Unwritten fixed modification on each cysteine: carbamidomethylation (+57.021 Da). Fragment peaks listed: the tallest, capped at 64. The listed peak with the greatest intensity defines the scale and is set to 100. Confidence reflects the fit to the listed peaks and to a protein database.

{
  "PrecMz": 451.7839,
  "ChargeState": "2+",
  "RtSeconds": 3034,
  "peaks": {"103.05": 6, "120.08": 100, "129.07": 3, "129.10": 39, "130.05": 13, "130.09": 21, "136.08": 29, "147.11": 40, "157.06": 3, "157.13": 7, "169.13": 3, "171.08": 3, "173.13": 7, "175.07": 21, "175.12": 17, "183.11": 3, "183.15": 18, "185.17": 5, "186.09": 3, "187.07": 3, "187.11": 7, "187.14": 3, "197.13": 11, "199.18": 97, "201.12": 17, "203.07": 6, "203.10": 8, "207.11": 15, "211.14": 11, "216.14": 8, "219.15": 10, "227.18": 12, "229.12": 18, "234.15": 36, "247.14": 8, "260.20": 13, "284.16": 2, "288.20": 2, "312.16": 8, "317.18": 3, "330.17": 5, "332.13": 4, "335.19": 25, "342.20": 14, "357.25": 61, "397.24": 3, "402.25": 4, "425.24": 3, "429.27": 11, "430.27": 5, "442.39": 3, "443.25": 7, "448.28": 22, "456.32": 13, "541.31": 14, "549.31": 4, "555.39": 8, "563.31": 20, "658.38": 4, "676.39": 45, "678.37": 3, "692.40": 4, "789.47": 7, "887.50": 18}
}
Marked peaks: 147.11 = y1 +K | 234.15 = y2 +S | 335.19 = y3 +T | 448.28 = y4 +L | 563.31 = y5 +D | 676.39 = y6 +L | 789.47 = y7 +I | 227.18 = b2 +LI | 129.10 = y1-H2O | 130.09 = y1-NH3 | 216.14 = y2-H2O | 317.18 = y3-H2O | 430.27 = y4-H2O | 658.38 = y6-H2O | 199.18 = a2 | 312.16 = int(DLT-H2O) | 330.17 = int(DLT) | 342.20 = int(ILD) | 443.25 = int(LDLT)
Candidates, best first:
1) LILDLTSK	almost certain, 99%
Modified residues: none
Monoisotopic mass: 901.5484 Da
Precursor error: +5.3 ppm
Share of listed intensity explained: 44%
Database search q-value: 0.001
Order not fixed by the main ion series: none

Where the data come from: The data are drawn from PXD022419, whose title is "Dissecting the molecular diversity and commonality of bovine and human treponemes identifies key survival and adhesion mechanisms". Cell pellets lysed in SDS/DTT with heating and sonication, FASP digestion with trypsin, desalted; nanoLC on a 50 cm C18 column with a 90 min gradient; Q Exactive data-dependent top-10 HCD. Conditions of this sample: organism: Treponema sp. T19; material: cell pellet. Digestion enzyme: trypsin. Spectrometer: Q Exactive.